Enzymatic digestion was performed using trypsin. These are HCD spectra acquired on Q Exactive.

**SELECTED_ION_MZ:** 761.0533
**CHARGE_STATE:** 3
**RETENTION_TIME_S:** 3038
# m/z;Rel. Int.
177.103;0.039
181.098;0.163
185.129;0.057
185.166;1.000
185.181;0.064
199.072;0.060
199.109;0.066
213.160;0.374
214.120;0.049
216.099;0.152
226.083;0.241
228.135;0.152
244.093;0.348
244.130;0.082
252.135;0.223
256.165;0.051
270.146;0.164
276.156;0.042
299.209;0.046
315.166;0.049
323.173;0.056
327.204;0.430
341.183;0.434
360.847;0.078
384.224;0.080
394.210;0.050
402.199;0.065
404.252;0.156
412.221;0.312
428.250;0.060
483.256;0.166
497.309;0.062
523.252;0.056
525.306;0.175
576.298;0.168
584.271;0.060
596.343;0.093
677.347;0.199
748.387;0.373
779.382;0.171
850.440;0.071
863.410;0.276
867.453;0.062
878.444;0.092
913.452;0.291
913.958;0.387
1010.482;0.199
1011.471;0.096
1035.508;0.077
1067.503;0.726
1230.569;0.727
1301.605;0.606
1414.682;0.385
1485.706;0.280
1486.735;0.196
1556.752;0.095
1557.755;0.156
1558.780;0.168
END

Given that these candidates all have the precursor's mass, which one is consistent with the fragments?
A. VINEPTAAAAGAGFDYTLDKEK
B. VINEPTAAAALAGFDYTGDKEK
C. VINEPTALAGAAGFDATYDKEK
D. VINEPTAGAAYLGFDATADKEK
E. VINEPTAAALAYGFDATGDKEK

VINEPTAAALAYGFDATGDKEK, labeled E. Matches (b and y ions) = 9 for A, 12 for B, 6 for C, 6 for D and 17 for E.

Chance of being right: 99%
Labelled peaks: {"a2": 185.166, "y11": 1230.569, "y10": 1067.503, "y12": 1301.605, "PTAA internal": 341.183, "b3": 327.204, "y18 2+ isotope": 913.958, "y13": 1414.682, "b2": 213.160, "y7": 748.387, "NE internal": 244.093, "PTAAA internal": 412.221, "y18 2+": 913.452, "y14": 1485.706, "y8": 863.410, "NE-H2O internal": 226.083, "PTA-H2O internal": 252.135, "y6": 677.347, "y9": 1010.482, "PTAAAL internal": 525.306, "y5": 576.298, "PTA internal": 270.146, "PT-H2O internal": 181.098, "y3": 404.252, "y15 isotope": 1557.755, "NE-CO internal": 216.099, "IN internal": 228.135, "y15": 1556.752, "DK internal": 244.130, "b9-NH3": 850.440, "PT internal": 199.109, "TGDK internal": 402.199, "b9": 867.453, "AL internal": 185.129, "AAL internal": 256.165, "AAA internal": 214.120, "TAAA internal": 315.166, "a3": 299.209, "y2": 276.156}